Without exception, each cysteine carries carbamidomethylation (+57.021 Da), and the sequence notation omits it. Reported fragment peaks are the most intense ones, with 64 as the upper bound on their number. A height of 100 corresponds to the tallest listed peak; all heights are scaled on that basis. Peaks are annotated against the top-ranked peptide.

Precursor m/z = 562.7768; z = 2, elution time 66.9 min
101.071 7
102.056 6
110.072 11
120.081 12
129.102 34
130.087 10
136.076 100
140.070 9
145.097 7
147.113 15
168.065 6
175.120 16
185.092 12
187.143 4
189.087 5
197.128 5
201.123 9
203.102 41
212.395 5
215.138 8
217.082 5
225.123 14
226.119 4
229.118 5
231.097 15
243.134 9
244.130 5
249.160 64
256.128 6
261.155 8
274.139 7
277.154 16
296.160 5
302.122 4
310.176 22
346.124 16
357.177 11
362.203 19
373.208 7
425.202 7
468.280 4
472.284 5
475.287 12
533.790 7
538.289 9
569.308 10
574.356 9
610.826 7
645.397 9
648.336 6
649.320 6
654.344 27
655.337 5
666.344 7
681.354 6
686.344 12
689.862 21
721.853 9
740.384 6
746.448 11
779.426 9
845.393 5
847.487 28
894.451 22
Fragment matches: 147.113: y1 | 310.176: y2 | 425.202: y3 | 538.289: y4 | 666.344: y5 | 779.426: y6 | 894.451: y7 | 231.097: b2 | 346.124: b3 | 129.102: y1-H2O | 130.087: y1-NH3 | 648.336: y5-H2O | 649.320: y5-NH3 | 203.102: a2 | 357.177: internal DIQ | 101.071: immonium Q | 102.056: immonium E | 136.076: immonium Y
Candidate: TEDIQLDYK - high, 99%
Precursor error: -0.6 ppm | Precursor neutral mass: 1123.539 Da | Stretches of unproven order: T1-E2

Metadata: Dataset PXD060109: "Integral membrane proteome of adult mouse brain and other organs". The sample under study is from Mus musculus. Recorded for this sample: genotype: wild type; material: lung; extract: integral membrane fraction (carbonate-extracted); time: adult. The digest was prepared with trypsin.